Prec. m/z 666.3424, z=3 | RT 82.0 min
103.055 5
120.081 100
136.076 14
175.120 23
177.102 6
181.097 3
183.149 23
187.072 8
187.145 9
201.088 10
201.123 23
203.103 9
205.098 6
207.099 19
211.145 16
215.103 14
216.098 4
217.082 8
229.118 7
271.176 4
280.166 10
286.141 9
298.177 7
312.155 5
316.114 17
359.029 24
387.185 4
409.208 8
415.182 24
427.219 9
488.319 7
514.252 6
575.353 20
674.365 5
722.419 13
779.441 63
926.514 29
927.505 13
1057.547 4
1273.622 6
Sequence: VDAEVPLSEMFGFSTVLR (very high)
Explained intensity: 80%
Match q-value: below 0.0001
Peak identities: 120.081 immonium F | 175.120 y(1) | 177.102 int FG-CO | 183.149 int PL-CO | 187.072 int DA | 201.088 int AE | 201.123 int LS | 205.098 int FG | 211.145 int PL | 215.103 b(2) | 217.082 int SE | 229.118 int EV | 271.176 y(2)-NH3 | 280.166 int PLS-H2O | 286.141 b(3) | 298.177 int PLS | 316.114 int DAE | 387.185 a(4) | 415.182 b(4) | 427.219 int PLSE | 488.319 y(4) | 514.252 b(5) | 575.353 y(5) | 722.419 y(6) | 779.441 y(7) | 926.514 y(8) | 1057.547 y(9) | 1273.622 y(11)

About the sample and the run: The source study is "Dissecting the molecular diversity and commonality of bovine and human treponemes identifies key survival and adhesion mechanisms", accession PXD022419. Recorded for this sample: material: cell pellet. The digesting enzyme was trypsin. For these measurements the instrument was Q Exactive.